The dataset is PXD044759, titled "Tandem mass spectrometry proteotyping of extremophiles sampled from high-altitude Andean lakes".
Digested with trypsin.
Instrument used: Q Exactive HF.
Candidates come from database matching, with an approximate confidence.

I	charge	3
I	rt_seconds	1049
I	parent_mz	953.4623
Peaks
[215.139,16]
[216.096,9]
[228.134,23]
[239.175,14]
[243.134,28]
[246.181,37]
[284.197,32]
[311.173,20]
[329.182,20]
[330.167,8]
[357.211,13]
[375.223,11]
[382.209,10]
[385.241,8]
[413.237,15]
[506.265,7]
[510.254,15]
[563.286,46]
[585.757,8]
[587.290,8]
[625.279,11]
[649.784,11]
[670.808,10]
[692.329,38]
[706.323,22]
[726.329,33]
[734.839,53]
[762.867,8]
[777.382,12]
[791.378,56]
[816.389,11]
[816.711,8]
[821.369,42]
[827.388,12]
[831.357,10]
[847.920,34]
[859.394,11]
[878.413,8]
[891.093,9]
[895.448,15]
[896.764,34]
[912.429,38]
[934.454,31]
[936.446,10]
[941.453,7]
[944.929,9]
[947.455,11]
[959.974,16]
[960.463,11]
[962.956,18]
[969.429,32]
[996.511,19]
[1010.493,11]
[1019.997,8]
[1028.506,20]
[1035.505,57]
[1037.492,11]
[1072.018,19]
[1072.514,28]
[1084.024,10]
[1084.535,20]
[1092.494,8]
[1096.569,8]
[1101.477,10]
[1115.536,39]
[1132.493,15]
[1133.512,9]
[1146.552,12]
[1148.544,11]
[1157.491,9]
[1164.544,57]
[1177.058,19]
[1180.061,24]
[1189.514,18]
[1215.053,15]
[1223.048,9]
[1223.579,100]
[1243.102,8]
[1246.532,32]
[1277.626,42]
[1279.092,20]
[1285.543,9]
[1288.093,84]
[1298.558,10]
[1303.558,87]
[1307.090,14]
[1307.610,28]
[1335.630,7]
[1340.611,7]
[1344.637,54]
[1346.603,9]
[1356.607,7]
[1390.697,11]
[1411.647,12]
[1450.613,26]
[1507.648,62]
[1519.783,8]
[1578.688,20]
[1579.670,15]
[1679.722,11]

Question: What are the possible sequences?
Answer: AVIESESSHERDQLLETLEEGMEVK (confident, 99%)

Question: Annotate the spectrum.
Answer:
215.14 → internal TL
243.13 → internal IE
246.18 → y2
284.20 → b3
330.17 → internal IES
357.21 → y3-H2O
375.22 → y3
385.24 → a4
413.24 → b4
506.27 → y4
563.29 → y5
670.81 → b12(2+)
692.33 → y6
726.33 → b13-NH3(2+)
734.84 → b13(2+)
791.38 → b14(2+)
821.37 → y7
847.92 → b15(2+)
895.45 → y15(2+)
896.76 → y23(3+)
934.45 → y8
947.46 → precursor-H2O(3+)
959.97 → y16(2+)
962.96 → b17(2+)
1010.49 → b18-H2O(2+)
1020.00 → y17-NH3(2+)
1028.51 → y17(2+)
1035.51 → y9
1072.02 → y18(2+)
1072.51 → y18(2+)+i
1084.02 → b19(2+)
1084.54 → b19(2+)+i
1115.54 → y19(2+)
1148.54 → b20(2+)
1164.54 → y10
1177.06 → b21(2+)
1180.06 → y20(2+)
1215.05 → y21-NH3(2+)
1223.58 → y21(2+)
1277.63 → y11
1279.09 → y22-H2O(2+)
1288.09 → y22(2+)
1307.09 → b23(2+)
1335.63 → y23-H2O(2+)
1340.61 → b12
1344.64 → y23(2+)
1390.70 → y12